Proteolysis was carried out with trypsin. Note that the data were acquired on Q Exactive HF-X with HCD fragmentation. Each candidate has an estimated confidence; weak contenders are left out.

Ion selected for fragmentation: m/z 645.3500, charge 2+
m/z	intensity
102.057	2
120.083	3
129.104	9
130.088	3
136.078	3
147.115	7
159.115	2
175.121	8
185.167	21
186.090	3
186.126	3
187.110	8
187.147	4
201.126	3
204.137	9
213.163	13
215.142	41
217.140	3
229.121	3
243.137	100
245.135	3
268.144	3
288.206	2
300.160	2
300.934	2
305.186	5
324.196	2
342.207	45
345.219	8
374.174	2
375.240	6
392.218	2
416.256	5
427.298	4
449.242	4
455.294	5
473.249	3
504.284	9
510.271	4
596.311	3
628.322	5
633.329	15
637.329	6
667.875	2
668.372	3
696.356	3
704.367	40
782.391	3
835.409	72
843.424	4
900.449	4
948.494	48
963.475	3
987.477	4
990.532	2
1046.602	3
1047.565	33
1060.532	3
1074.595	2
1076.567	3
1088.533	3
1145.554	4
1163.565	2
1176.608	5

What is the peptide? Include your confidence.
LEVIMAEESLR [very high, 99%]

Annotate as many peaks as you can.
[(243.137, "b2"), (835.409, "y7"), (948.494, "y8"), (342.207, "b3"), (215.142, "a2"), (704.367, "y6"), (1047.565, "y9"), (185.167, "internal VI-CO"), (633.329, "y5"), (213.163, "internal VI"), (504.284, "y4"), (175.121, "y1"), (375.240, "y3"), (455.294, "b4"), (1176.608, "y10"), (427.298, "a4"), (229.121, "internal EV"), (473.249, "internal EVIM"), (217.140, "internal IM-CO"), (201.126, "internal SL"), (245.135, "internal IM"), (102.057, "immonium E"), (288.206, "y2"), (324.196, "b3-H2O")]

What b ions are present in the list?
b2, b3 and b4.